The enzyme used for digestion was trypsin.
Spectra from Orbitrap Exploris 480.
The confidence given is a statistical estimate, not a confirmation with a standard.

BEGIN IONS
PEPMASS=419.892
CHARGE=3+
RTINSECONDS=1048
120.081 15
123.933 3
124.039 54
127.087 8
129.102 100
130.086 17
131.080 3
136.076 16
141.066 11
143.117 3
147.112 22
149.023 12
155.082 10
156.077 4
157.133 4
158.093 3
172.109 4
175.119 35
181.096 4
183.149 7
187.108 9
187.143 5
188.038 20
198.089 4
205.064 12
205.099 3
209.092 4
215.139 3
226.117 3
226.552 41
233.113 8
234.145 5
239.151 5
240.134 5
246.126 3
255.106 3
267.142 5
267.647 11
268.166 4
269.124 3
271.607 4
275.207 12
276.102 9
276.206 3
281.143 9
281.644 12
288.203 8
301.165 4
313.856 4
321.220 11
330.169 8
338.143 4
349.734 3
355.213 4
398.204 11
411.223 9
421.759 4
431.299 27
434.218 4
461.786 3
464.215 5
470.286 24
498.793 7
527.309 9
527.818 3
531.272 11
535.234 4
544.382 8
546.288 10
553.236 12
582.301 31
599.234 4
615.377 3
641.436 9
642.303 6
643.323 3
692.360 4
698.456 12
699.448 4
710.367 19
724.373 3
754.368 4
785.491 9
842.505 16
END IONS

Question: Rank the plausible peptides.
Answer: GM(+15.99)GGPGSGPIGVKK - confident, 99%

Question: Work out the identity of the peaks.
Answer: 147.112 = y1 | 275.207 = y2 | 431.299 = y4 | 544.382 = y5 | 641.436 = y6 | 321.220 = y6^2 | 698.456 = y7 | 349.734 = y7^2 | 785.491 = y8 | 842.505 = y9 | 421.759 = y9^2 | 470.286 = y10^2 | 498.793 = y11^2 | 527.309 = y12^2 | 205.064 = b2 | 129.102 = y1-H2O | 130.086 = y1-NH3 | 141.066 = b2-CH4SO | 198.089 = b3-CH4SO | 255.106 = b4-CH4SO | 553.236 = b8-CH4SO | 599.234 = b8-H2O | 268.166 = GPI internal | 269.124 = GGPG internal

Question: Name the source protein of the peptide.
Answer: Probable glycine dehydrogenase (decarboxylating) subunit 2 (gcvPB, A0ABX5QRC0), residues 271 to 284.

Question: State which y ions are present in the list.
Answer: y1, y2, y4, y5, y6, y7, y8, y9, y10, y11 and y12.

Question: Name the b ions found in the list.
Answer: b2.